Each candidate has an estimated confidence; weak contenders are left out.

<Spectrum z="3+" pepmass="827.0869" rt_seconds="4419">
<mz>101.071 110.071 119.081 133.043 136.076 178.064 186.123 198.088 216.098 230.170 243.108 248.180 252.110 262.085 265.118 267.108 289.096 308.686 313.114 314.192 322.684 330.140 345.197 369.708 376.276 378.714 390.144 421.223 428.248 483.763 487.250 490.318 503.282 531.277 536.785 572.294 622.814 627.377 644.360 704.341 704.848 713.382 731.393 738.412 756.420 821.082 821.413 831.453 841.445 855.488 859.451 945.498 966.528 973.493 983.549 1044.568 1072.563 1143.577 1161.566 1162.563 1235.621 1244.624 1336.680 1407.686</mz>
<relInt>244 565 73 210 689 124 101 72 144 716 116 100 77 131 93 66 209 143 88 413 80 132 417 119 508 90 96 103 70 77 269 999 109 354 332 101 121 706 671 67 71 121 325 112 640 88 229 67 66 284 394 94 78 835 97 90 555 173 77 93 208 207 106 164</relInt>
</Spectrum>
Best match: (tmt)-DWLSQNVYTC(cam)QVEHNK(tmt)
Probability correct: 0.99
Molecular formula: C103[13C]8H169N27[15N]2O33S
Monoisotopic mass: 2478.2367 Da
Intensity explained: 89%
Cleavages seen: 15 of 15
Peaks accounted for: 376.28 y1 | 490.32 y2 | 627.38 y3 | 314.19 y3^2 | 756.42 y4 | 378.71 y4^2 | 855.49 y5 | 428.25 y5^2 | 983.55 y6 | 1143.58 y7 | 572.29 y7^2 | 1244.62 y8 | 622.81 y8^2 | 1407.69 y9 | 704.34 y9^2 | 345.20 b1 | 531.28 b2 | 644.36 b3 | 731.39 b4 | 859.45 b5 | 973.49 b6 | 1072.56 b7 | 1235.62 b8 | 1336.68 b9 | 738.41 y4-H2O | 369.71 y4-H2O^2 | 966.53 y6-NH3 | 483.76 y6-NH3^2 | 713.38 b4-H2O | 841.45 b5-H2O | 503.28 a2 | 831.45 a5 | 945.50 a6 | 1044.57 a7 | 821.08 precursor-H2O^3 | 821.41 precursor-NH3^3 | 198.09 internal-SQ-H2O | 216.10 internal-SQ | 243.11 internal-QN | 252.11 internal-HN | 262.09 internal-TC(cam) | 265.12 internal-YT | 267.11 internal-EH | 289.10 internal-C(cam)Q | 330.14 internal-SQN | 390.14 internal-TC(cam)Q | 101.07 Imm-Q | 110.07 Imm-H | 133.04 Imm-C(cam) | 136.08 Imm-Y | 230.17 intact tag | 704.85 y9^2 M+1

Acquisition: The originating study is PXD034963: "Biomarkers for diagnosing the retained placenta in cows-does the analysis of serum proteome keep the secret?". The sample comes from Bos taurus. Conditions of this sample: material: serum; time: 12-24 h after calving; mixed groups: retained placenta and physiologic puerperium samples plus pooled internal standard. enzyme=trypsin. Spectra from Q Exactive.